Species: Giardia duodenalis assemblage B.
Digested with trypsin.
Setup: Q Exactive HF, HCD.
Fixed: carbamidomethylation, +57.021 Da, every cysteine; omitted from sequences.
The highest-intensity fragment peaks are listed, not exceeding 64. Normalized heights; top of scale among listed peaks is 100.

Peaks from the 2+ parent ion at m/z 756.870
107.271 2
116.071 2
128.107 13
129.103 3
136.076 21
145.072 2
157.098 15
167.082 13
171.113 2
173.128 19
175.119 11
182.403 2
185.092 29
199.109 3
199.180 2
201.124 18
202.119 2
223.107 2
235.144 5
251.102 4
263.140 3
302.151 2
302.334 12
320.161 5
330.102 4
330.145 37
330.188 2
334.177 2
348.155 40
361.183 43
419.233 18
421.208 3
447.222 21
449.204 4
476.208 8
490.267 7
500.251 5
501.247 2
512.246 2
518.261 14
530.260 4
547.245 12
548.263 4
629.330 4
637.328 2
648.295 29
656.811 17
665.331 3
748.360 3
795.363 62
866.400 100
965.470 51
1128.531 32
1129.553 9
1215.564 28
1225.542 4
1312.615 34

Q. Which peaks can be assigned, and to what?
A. 175.119: y1 +R, 361.183: y3 +GE, 476.208: y4 +D, 547.245: y5 +A, 648.295: y6 +T, 795.363: y7 +F, 866.400: y8 +A, 965.470: y9 +V, 1128.531: y10 +Y, 1215.564: y11 +S, 1312.615: y12 +P, 656.811: y12²⁺, 201.124: b2 +VT, 530.260: b5-H2O, 629.330: b6-H2O, 173.128: a2, 748.360: precursor-NH3²⁺, 157.098: internal-PS-CO, 167.082: internal-PS-H2O, 171.113: internal-VA, 185.092: internal-PS, 199.109: internal-TP, 223.107: internal-SY-CO, 235.144: internal-YV-CO, 251.102: internal-SY, 263.140: internal-YV, 302.151: internal-AFT-H2O, 320.161: internal-AFT, 330.145: internal-PSY-H2O, 334.177: internal-YVA, 348.155: internal-PSY, 421.208: internal-SYVA, 447.222: internal-PSYV, 449.204: internal-TPSY, 518.261: internal-PSYVA, 665.331: internal-PSYVAF, 136.076: Imm-Y

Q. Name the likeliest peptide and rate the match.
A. VTPSYVAFTADGER - near certain

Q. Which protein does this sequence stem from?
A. Bip/Heat shock protein 70 / Zinc finger/ C3HC4 type (QR46_0237, A0A132P0C8), residues 62 to 75.

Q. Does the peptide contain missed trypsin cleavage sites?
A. None.

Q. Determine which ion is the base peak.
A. It is y8 at m/z 866.400: the last 8 residues (AFTADGER), charge 1+.

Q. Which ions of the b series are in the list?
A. b2.